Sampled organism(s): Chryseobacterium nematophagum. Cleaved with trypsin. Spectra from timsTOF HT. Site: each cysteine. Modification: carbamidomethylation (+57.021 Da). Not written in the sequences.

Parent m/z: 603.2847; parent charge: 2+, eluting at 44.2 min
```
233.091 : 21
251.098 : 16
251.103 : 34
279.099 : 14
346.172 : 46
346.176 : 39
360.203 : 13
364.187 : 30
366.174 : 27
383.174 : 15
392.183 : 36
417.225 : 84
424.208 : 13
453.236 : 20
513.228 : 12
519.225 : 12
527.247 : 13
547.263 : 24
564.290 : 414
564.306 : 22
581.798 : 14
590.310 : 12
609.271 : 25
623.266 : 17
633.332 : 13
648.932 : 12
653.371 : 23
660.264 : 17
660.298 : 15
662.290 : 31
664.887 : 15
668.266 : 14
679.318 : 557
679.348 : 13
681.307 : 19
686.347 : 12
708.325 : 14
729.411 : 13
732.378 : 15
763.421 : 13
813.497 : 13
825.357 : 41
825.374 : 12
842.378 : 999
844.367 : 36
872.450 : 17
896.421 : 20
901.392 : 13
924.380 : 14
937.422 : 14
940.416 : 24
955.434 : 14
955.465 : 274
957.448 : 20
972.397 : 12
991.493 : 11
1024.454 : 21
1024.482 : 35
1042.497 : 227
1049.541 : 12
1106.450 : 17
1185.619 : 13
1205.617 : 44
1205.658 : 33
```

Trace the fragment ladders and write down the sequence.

The precursor's neutral mass is 1204.555 Da, given m/z 603.2847 and charge 2+.

y series (read from the C-terminus; start 19.018, water plus a proton):
y ion 360.203: +341.185 = an open gap
y ion 417.225: +57.022 = G
y ion 564.290: +147.065 = F
y ion 679.318: +115.028 = D
y ion 842.378: +163.060 = Y
y ion 955.465: +113.087 = L/I
y ion 1042.497: +87.032 = S
Whole peptide (MH+) minus the last y ion: 163.07 = Y

b ladder, starting at 1.007 for a proton, read from the N-terminus:
b2 251.103: +250.096 = a gap that could be S + Y
b3 364.187: +113.084 = L/I
b4 527.247: +163.060 = Y

Sequence with mass gaps: YSLYDFG(341.185 Da). Mass does not tell L from I, so L stands for either.

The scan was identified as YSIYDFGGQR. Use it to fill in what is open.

341.185: GQR, 341.181 by calculation
Total: 1204.551 Da calculated, 1204.555 Da from the precursor.

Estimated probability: 0.99
Assignments: b2-H2O+ = 233.09, b2+ = 251.10, int YD = 279.10, b3-H2O+ = 346.18, y3+ = 360.20, b3+ = 364.19, int IYD = 392.18, y4+ = 417.23, b4+ = 527.25, y5-NH3+ = 547.26, y5+ = 564.29, y6-NH3+ = 662.29, y6+ = 679.32, y7-NH3+ = 825.36, y7+ = 842.38, y8+ = 955.47, y9-H2O+ = 1024.48, y9+ = 1042.50